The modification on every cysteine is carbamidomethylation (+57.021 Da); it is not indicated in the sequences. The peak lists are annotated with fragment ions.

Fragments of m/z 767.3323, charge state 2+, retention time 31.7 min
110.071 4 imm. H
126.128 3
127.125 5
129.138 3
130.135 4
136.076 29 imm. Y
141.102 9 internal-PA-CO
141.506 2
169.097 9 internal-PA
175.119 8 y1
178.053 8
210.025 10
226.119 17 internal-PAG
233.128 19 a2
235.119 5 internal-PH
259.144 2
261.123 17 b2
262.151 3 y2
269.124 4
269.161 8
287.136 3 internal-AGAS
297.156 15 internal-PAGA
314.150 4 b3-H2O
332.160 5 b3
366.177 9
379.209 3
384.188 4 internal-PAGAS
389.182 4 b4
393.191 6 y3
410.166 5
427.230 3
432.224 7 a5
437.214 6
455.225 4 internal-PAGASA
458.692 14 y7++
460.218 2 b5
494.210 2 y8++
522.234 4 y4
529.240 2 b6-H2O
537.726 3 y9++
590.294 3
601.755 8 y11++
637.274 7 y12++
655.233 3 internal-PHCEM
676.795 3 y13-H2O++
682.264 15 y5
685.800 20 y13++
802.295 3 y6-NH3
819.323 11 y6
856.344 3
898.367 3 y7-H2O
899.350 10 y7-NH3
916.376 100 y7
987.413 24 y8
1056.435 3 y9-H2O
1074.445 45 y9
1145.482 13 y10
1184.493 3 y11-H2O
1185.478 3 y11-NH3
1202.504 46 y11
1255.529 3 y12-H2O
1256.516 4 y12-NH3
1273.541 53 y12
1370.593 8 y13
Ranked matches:
1. YPAGASAPHCEMSR [99%]
Formula: C63H96N20O21S2
Monoisotopic mass: 1532.6500 Da
Precursor error: +0.0 ppm
Explained intensity: 88%
Species: Mus musculus

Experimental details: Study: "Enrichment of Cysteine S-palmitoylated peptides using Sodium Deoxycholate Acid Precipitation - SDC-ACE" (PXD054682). Organisms in this study: Acyrthosiphon pisum and Mus musculus. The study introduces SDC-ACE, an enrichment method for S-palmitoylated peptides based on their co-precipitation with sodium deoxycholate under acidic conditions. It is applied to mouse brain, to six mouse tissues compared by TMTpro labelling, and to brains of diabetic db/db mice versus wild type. The peptides result from digestion with trypsin. The fragments were produced by HCD.